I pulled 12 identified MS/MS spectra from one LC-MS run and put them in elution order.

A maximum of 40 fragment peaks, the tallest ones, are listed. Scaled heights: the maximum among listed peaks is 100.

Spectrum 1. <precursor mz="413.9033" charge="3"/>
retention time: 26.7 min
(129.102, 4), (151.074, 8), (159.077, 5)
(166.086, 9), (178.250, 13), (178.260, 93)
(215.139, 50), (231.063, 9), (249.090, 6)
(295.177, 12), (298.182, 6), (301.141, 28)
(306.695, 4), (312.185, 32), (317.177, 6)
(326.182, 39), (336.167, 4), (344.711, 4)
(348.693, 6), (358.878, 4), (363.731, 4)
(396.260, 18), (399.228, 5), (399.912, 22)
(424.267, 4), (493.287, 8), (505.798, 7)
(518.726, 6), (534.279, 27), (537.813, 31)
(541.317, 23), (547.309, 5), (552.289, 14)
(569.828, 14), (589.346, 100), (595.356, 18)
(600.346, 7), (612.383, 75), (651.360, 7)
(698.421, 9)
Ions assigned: 166.086 y1, 589.346 y5, 295.177 y5(2+), 344.711 y6(2+), 505.798 y9(2+), 541.317 y10(2+), 569.828 y11(2+), 159.077 b2, 552.289 b6, 651.360 b7, 326.182 b7(2+), 537.813 b11(2+), 534.279 b6-H2O, 317.177 b7-H2O(2+), 424.267 int VPRA
Call: TGAGKHVPRAVF (prob. 0.99)
Chemical formula: C56H90N18O14; Measured neutral mass: 1238.688 Da; Residues whose order the peaks leave open: G4-H6, P8-V11

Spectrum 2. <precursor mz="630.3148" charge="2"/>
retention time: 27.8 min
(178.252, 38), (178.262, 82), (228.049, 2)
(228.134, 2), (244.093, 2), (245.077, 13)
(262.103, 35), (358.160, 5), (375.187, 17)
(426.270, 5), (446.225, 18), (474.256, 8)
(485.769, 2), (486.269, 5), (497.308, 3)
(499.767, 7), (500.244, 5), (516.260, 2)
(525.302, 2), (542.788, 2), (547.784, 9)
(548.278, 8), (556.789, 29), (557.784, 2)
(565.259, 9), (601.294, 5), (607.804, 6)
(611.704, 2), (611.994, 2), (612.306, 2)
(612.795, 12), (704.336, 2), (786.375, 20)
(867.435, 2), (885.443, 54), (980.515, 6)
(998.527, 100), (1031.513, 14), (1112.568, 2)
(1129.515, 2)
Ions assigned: 262.103 y2, 375.187 y3, 474.256 y4, 1031.513 y9, 516.260 y9(2+), 486.269 b4, 601.294 b5, 786.375 b7, 885.443 b8, 998.527 b9, 499.767 b9(2+), 1112.568 b10, 556.789 b10(2+), 244.093 y2-H2O, 245.077 y2-NH3, 358.160 y3-NH3, 867.435 b8-H2O, 980.515 b9-H2O, 547.784 b10-H2O(2+), 548.278 b10-NH3(2+), 228.134 int QV
Call: VETRDGQVINE (prob. 0.99)
Chemical formula: C51H86N16O21; Measured neutral mass: 1258.615 Da; Residues whose order the peaks leave open: V1-E2, T3-R4, G6-Q7

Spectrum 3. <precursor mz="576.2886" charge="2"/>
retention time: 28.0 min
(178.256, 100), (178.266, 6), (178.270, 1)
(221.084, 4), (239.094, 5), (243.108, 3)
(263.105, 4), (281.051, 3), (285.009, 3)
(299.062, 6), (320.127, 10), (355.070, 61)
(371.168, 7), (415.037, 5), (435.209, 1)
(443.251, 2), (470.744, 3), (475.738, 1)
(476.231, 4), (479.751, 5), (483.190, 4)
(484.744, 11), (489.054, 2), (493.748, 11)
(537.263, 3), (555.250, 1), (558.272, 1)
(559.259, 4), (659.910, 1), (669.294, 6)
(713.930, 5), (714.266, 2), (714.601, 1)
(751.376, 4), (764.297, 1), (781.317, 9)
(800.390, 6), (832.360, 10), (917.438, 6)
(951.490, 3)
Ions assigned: 537.263 y5, 951.490 y9, 800.390 b8, 493.748 b10(2+), 435.209 b9-H2O(2+), 484.744 b10-H2O(2+)
Call: AESKQAGQSVF (prob. 0.90)
Chemical formula: C49H78N14O18; Measured neutral mass: 1150.563 Da; Residues whose order the peaks leave open: A1-E2, S3-A6, G7-Q8, S9-V10

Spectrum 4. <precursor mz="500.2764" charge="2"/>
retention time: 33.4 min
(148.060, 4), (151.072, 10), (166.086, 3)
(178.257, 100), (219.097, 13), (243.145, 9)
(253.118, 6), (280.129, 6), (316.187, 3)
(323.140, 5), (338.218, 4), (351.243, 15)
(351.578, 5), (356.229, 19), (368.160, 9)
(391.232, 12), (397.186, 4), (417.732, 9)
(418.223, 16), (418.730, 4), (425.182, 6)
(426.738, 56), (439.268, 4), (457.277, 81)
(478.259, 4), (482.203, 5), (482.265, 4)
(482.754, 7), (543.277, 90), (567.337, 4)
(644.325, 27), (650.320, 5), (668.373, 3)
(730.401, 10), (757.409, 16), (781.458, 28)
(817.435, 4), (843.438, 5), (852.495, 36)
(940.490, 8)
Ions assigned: 148.060 y1, 219.097 y2, 543.277 y5, 644.325 y6, 757.409 y7, 243.145 b2, 356.229 b3, 457.277 b4, 668.373 b6, 781.458 b7, 391.232 b7(2+), 852.495 b8, 338.218 b3-H2O, 439.268 b4-H2O
Call: NKITPNLAE (prob. 0.99)
Chemical formula: C43H74N12O15; Measured neutral mass: 998.538 Da; Residues whose order the peaks leave open: N1-K2, P5-N6

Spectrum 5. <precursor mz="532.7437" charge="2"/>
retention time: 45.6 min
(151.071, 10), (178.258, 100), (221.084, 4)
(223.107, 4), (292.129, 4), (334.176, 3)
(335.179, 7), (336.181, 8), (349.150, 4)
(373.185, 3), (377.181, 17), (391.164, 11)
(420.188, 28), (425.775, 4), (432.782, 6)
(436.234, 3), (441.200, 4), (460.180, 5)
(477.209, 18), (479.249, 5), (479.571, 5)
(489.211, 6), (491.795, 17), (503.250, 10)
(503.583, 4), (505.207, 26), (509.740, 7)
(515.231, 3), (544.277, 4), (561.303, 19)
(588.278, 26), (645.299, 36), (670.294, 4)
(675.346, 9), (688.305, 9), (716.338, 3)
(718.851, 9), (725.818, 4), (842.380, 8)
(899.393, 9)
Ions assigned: 223.107 y2, 377.181 y4, 588.278 y7, 645.299 y8, 716.338 y9, 292.129 b2, 349.150 b3, 420.188 b4, 477.209 b5, 688.305 b8, 842.380 b10, 899.393 b11, 460.180 b5-NH3, 670.294 b8-H2O
Call: YQGAGGPGPGGF (prob. 0.99)
Chemical formula: C48H65N13O15; Measured neutral mass: 1063.473 Da; Residues whose order the peaks leave open: Y1-Q2, G6-G8, P9-G10

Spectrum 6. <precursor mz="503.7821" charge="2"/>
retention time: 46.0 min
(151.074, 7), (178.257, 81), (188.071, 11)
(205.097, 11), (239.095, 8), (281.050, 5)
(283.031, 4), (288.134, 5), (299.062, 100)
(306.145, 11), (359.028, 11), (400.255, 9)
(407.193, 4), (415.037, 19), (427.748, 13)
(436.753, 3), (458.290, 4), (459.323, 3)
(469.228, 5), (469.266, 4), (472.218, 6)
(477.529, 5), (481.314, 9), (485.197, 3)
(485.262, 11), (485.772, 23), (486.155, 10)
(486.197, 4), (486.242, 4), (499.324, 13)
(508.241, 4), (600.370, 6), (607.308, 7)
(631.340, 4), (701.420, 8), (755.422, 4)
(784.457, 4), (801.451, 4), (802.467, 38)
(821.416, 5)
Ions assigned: 205.097 y1, 306.145 y2, 407.193 y3, 508.241 y4, 607.308 y5, 400.255 b4, 499.324 b5, 600.370 b6, 701.420 b7, 802.467 b8, 288.134 y2-H2O, 481.314 b5-H2O, 784.457 b8-H2O
Call: KTGLVTTTW (prob. 0.99)
Chemical formula: C46H75N11O14; Measured neutral mass: 1005.550 Da; Residues whose order the peaks leave open: K1-L4

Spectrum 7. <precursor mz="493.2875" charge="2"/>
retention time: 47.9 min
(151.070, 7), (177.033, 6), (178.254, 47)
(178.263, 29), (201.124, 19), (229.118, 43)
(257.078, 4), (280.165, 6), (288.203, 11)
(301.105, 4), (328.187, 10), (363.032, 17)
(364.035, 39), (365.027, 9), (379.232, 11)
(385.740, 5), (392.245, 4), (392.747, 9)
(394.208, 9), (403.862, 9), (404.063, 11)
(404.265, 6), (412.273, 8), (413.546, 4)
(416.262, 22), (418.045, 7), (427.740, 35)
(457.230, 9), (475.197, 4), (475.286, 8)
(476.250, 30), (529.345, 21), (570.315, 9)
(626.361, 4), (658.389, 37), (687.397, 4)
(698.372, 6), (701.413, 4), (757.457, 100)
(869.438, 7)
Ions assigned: 288.203 y2, 416.262 y3, 529.345 y4, 658.389 y5, 757.457 y6, 379.232 y6(2+), 229.118 b2, 328.187 b3, 457.230 b4, 570.315 b5, 698.372 b6, 427.740 b7(2+), 201.124 a2
Call: VEVEIQRL (prob. 0.99)
Chemical formula: C43H76N12O14; Measured neutral mass: 984.560 Da; Residues whose order the peaks leave open: V1-E2

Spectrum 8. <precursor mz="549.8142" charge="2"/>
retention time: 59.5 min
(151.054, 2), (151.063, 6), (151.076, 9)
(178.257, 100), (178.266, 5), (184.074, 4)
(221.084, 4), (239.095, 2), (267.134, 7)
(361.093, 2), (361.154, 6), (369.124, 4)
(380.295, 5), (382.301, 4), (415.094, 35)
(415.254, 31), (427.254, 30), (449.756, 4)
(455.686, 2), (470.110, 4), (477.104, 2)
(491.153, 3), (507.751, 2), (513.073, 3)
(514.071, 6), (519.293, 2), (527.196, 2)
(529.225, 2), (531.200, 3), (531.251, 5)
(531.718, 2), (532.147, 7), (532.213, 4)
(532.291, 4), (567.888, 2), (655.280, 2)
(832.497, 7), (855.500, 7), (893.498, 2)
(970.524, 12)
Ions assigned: 267.134 y2, 855.500 y7, 970.524 y8, 519.293 b4, 832.497 b7
Call: KDFKLSITF (prob. 0.90)
Chemical formula: C53H83N11O14; Measured neutral mass: 1097.614 Da; Residues whose order the peaks leave open: F3-K4, L5-I7, T8-F9

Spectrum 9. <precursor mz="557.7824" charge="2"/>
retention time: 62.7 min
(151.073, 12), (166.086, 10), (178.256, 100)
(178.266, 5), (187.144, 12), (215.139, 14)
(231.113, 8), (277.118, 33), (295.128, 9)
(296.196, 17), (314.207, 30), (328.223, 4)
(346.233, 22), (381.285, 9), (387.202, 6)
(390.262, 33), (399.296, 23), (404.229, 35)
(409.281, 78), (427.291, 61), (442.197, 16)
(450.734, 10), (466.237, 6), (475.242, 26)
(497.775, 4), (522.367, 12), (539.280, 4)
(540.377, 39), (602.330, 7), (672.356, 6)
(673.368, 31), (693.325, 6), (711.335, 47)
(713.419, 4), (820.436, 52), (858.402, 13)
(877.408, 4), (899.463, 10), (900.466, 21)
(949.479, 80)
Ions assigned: 166.086 y1, 295.128 y2, 442.197 y3, 711.335 y6, 858.402 y7, 404.229 b3, 602.330 b5, 673.368 b6, 820.436 b7, 949.479 b8, 475.242 b8(2+), 277.118 y2-H2O, 693.325 y6-H2O, 387.202 b3-NH3, 466.237 b8-H2O(2+)
Call: KQFPTAFEF (prob. 0.99)
Chemical formula: C55H75N11O14; Measured neutral mass: 1113.550 Da; Residues whose order the peaks leave open: K1-Q2, P4-T5

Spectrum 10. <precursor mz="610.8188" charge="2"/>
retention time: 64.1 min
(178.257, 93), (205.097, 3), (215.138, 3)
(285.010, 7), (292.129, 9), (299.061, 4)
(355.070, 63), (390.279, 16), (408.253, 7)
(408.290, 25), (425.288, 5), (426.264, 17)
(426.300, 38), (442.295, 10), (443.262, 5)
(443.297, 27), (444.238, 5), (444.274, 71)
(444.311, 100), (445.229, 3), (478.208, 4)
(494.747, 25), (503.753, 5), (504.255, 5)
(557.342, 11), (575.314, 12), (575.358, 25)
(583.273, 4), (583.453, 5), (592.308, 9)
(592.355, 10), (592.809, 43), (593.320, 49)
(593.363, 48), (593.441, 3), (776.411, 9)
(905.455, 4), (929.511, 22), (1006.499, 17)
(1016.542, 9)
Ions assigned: 205.097 y1, 292.129 y2, 478.208 y3, 776.411 y6, 905.455 y7, 1006.499 y8, 503.753 y8(2+), 215.138 b2, 445.229 b4, 929.511 b8, 1016.542 b9, 494.747 y8-H2O(2+), 504.255 y8(2+) iso1
Call: ITTEGKLWSW (prob. 0.90)
Chemical formula: C58H85N13O16; Measured neutral mass: 1219.623 Da; Residues whose order the peaks leave open: I1-T2, G5-L7

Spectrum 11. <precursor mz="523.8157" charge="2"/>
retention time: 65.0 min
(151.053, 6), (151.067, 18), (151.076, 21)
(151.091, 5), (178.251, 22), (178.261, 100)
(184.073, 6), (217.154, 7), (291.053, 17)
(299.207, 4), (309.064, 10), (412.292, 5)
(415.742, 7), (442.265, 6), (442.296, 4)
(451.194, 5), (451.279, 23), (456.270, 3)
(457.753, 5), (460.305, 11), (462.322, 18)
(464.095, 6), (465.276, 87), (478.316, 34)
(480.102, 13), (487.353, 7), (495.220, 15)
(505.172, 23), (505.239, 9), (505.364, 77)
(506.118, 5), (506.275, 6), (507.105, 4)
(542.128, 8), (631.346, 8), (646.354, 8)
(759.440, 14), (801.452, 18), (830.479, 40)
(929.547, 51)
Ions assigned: 217.154 y2, 442.265 b4, 646.354 b6, 759.440 b7, 830.479 b8, 415.742 b8(2+), 929.547 b9, 465.276 b9(2+), 456.270 b9-H2O(2+)
Call: KALEGFIAVV (prob. 0.99)
Chemical formula: C50H83N11O13; Measured neutral mass: 1045.617 Da; Residues whose order the peaks leave open: K1-E4, G5-F6

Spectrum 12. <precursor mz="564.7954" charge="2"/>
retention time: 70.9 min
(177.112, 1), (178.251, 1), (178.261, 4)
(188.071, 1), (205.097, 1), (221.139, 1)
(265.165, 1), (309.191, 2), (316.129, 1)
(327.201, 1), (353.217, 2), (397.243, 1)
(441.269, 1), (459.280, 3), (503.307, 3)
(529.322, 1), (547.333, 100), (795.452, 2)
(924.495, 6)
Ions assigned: 205.097 y1, 795.452 b7, 924.495 b8, 316.129 y2-H2O
Call: IAHLFNVEW (prob. 0.90)
Chemical formula: C55H77N13O13; Measured neutral mass: 1127.576 Da; Residues whose order the peaks leave open: I1-V7

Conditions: Taxon: Homo sapiens. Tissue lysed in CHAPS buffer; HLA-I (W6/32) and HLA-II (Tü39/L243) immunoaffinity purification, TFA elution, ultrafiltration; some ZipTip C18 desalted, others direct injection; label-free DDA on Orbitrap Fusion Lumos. Experimental condition: material: brain tumor tissue; clinical group: medulloblastoma; extract: HLA class I immunoprecipitation (W6/32). Which protease was used? None; the peptides were measured undigested. Spectra were acquired by CID fragmentation; the instrument was Orbitrap Fusion Lumos.